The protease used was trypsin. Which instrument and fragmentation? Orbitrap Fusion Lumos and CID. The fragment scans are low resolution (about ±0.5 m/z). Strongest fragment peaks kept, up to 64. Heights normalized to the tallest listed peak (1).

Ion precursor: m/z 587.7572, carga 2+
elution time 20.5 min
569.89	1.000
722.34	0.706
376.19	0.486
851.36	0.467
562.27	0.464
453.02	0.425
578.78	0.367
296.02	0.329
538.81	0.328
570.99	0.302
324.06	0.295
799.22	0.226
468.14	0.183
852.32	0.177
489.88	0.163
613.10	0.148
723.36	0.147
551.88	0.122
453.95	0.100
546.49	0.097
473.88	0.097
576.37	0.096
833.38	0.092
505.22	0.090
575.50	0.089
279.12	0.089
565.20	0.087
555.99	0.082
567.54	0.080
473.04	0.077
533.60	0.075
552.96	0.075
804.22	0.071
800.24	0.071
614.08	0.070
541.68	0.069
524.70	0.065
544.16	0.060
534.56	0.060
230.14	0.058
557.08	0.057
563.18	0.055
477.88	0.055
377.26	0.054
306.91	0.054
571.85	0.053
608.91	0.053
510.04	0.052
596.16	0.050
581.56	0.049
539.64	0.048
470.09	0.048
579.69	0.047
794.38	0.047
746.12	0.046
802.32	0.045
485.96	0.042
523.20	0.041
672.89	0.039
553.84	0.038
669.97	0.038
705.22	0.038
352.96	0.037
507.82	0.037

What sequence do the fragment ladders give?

Converting the precursor at m/z 587.7572 (2+) to neutral mass gives 1173.500 Da.

Beginning at water plus a proton (19.018), read the y ions from the C-terminus:
y1 376.19: +357.17 = K(+229.16)
y2 505.22: +129.03 = E
y3 562.27: +57.05 = G
y4 722.34: +160.07 = C(+57.02)
y5 851.36: +129.02 = E
Interval from the last y ion to the full peptide (MH+): 323.15 = tentatively C(+57.02) + Y, or H + W, order unknown

In the b series, reading runs from the N-terminus and begins at a proton (1.007):
b2 324.06: +323.05 = tentatively C(+57.02) + Y, or H + W, order unknown
b3 453.02: +128.96 = E
b4 613.10: +160.08 = C(+57.02)
b(n) 799.22: +186.12 = tentatively W, or A + D, or E + G, or S + V, order unknown
Subtract the last b ion from the whole peptide (MH+, less water): 357.28 = K(+229.16)

These steps get as far as (323.05 Da)EC(+57.02)GEK(+229.16), leaving the gaps open.

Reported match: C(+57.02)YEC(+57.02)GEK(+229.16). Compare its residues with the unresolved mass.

323.05: C(+57.02)Y, 323.094 by calculation
The peptide's calculated mass is 1173.500 Da.

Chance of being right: 99%
Peak identities: 296.02 (a2); 324.06 (b2); 376.19 (y1); 377.26 (y1 iso1); 453.02 (b3); 453.95 (b3 iso1); 505.22 (y2); 562.27 (y3); 563.18 (y3 iso1); 578.78 (precursor-H2O++); 613.10 (b4); 614.08 (b4 iso1); 722.34 (y4); 723.36 (y4 iso1); 799.22 (b6); 800.24 (b6 iso1); 833.38 (y5-H2O); 851.36 (y5); 852.32 (y5 iso1)